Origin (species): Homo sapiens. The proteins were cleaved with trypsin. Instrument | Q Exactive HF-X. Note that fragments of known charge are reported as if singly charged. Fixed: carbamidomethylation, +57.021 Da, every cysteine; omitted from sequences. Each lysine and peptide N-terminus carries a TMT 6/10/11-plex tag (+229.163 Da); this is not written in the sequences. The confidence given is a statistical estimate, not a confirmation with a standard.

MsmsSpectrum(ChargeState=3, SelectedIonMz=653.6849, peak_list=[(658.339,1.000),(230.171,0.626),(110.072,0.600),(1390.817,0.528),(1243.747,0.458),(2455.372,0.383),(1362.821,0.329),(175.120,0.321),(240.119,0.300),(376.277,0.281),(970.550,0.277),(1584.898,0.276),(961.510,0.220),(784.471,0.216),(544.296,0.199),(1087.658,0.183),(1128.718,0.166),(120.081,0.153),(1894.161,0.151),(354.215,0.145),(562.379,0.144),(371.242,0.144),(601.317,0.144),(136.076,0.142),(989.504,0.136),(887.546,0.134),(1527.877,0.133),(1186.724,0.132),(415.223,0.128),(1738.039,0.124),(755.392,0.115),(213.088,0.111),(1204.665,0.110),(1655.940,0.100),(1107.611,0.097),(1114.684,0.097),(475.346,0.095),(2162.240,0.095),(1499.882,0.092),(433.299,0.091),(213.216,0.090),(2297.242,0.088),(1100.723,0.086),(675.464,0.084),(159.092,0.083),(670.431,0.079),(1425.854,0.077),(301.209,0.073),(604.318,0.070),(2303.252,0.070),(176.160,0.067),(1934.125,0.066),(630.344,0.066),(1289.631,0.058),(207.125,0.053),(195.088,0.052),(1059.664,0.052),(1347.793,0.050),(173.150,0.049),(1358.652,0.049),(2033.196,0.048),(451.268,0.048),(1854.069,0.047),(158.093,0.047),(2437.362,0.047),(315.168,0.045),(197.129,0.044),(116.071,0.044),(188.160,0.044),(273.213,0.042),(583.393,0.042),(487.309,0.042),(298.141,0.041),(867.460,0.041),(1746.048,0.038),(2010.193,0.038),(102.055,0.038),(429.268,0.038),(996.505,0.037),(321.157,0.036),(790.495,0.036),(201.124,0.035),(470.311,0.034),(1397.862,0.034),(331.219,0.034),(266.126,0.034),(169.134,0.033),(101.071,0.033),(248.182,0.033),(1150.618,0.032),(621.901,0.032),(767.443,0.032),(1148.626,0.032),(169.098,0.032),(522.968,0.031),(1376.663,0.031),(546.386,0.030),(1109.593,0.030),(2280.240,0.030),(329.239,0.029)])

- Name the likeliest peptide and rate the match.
  1) AQDGGPPHWNSLVPVR (prob. 0.99)

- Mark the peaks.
  101.07: Q immonium, 110.07: H immonium, 158.09: y(1)-NH3, 159.09: W immonium, 175.12: y(1), 230.17: tag ion, 273.21: a(1), 301.21: b(1), 315.17: int. NSL, 354.22: y(3)-NH3, 371.24: y(3), 429.27: b(2), 470.31: y(4), 544.30: b(3), 583.39: y(5), 601.32: b(4), 630.34: a(5), 658.34: b(5), 670.43: y(6), 755.39: b(6), 767.44: y(7)-NH3, 784.47: y(7), 961.51: a(8), 970.55: y(8), 989.50: b(8), 1107.61: y(9), 1204.67: y(10), 1289.63: b(10), 1358.65: b(11)-H2O, 1376.66: b(11)

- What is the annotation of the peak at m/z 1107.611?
  That peak, m/z 1107.611, is y(9): the last 9 residues (HWNSLVPVR), charge 1+.

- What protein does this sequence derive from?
  Protocadherin Fat 2 (FAT2, Q9NYQ8), residues 2663 to 2678.

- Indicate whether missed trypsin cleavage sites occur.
  There are none.

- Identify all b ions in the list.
  b1, b2, b3, b4, b5, b6, b8, b10 and b11.